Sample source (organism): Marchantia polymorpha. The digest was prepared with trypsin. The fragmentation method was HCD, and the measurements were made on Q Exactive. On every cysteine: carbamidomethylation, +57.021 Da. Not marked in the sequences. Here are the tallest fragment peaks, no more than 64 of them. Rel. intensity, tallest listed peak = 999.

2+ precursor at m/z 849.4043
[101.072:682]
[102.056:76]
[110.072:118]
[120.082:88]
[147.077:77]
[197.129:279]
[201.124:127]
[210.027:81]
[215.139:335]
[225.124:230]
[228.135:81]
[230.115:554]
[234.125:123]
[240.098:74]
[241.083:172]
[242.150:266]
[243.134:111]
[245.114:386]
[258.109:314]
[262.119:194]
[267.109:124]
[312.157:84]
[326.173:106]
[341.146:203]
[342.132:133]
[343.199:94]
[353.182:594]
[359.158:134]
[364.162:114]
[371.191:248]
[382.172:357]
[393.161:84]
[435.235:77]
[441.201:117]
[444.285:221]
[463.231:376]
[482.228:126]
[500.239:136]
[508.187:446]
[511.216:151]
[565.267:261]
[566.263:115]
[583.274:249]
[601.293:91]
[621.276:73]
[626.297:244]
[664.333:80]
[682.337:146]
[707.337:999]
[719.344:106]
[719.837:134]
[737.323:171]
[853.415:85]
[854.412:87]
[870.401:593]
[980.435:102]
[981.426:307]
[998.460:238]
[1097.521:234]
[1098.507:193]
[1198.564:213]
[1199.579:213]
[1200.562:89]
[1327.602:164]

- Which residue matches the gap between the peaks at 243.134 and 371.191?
  A difference of 128.057 is observed; it matches glutamine (Q), residue mass 128.059.

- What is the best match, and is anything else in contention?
  ELQETVQYPVEHPE
Assignment confidence: firm

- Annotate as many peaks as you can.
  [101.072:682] imm(Q)
[102.056:76] a1
[110.072:118] imm(H)
[120.082:88] ?
[147.077:77] ?
[197.129:279] internal-PV
[201.124:127] internal-TV
[210.027:81] ?
[215.139:335] a2
[225.124:230] b2-18
[228.135:81] internal-VQ
[230.115:554] internal-QE-28
[234.125:123] ?
[240.098:74] internal-QE-18
[241.083:172] ?
[242.150:266] internal-LQ
[243.134:111] b2
[245.114:386] y2
[258.109:314] internal-QE
[262.119:194] ?
[267.109:124] internal-EH
[312.157:84] ?
[326.173:106] internal-PVE
[341.146:203] internal-QET-18
[342.132:133] ?
[343.199:94] a3
[353.182:594] b3-18
[359.158:134] internal-QET
[364.162:114] y3-18
[371.191:248] b3
[382.172:357] y3
[393.161:84] ?
[435.235:77] ?
[441.201:117] ?
[444.285:221] ?
[463.231:376] internal-PVEH
[482.228:126] b4-18
[500.239:136] b4
[508.187:446] ?
[511.216:151] y4
[565.267:261] ?
[566.263:115] ?
[583.274:249] b5-18
[601.293:91] ?
[621.276:73] ?
[626.297:244] ?
[664.333:80] ?
[682.337:146] b6-18
[707.337:999] y6
[719.344:106] y12-18^2
[719.837:134] ?
[737.323:171] ?
[853.415:85] ?
[854.412:87] ?
[870.401:593] y7
[980.435:102] ?
[981.426:307] y8-17
[998.460:238] y8
[1097.521:234] y9
[1098.507:193] ?
[1198.564:213] ?
[1199.579:213] ?
[1200.562:89] ?
[1327.602:164] ?